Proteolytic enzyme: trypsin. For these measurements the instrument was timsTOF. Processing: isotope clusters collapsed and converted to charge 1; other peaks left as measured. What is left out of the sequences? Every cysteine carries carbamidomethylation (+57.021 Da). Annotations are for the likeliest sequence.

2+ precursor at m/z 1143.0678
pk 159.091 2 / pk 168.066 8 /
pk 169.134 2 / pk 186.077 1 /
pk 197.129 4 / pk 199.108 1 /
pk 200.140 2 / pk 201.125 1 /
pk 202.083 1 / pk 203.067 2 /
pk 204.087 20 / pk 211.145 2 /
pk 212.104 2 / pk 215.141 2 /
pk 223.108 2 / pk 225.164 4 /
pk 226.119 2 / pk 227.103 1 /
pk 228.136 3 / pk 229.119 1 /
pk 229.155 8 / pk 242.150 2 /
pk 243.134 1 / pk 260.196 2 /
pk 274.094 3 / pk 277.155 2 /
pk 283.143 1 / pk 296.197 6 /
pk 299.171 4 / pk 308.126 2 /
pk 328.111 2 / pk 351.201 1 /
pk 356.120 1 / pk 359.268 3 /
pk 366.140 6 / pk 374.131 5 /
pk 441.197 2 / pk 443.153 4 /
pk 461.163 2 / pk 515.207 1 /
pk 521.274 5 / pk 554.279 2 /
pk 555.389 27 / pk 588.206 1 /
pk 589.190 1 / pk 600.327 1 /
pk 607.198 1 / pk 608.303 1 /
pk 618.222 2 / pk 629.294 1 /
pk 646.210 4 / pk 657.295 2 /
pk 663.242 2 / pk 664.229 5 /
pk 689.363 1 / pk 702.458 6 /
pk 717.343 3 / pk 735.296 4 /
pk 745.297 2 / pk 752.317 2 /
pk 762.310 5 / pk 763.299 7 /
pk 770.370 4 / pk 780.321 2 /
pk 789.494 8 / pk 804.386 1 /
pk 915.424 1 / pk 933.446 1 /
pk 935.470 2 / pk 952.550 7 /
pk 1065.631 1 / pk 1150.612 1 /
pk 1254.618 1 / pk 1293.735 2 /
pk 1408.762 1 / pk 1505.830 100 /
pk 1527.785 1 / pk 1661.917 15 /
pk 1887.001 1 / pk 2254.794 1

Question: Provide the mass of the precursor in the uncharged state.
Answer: That works out to 2284.121 Da: (m/z − 1.00728) × 2.

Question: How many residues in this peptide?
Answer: 21 residues long.

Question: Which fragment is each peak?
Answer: 260.196 (y2), 359.268 (y3), 555.389 (y5), 702.458 (y6), 789.494 (y7), 952.550 (y8), 1065.631 (y9), 1293.735 (y11), 1408.762 (y12), 1505.830 (y13), 1661.917 (y15), 203.067 (b2), 374.131 (b4), 461.163 (b5), 780.321 (b8), 356.120 (b4-H2O), 443.153 (b5-H2O), 607.198 (b6-NH3), 663.242 (b7-H2O), 664.229 (b7-NH3), 762.310 (b8-H2O), 763.299 (b8-NH3), 752.317 (a8), 169.134 (internal-VP-CO), 197.129 (internal-VP), 201.125 (internal-DL-CO), 202.083 (internal-NS), 229.119 (internal-DL), 277.155 (internal-LY), 296.197 (internal-PVV), 308.126 (internal-SYG), 441.197 (internal-PDDL), 554.279 (internal-PDDLL), 717.343 (internal-PDDLLY)

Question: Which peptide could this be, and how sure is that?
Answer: SDGNSYGVPDDLLYSFPVVIK
P(correct): 99%

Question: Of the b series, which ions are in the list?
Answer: b2, b4, b5 and b8.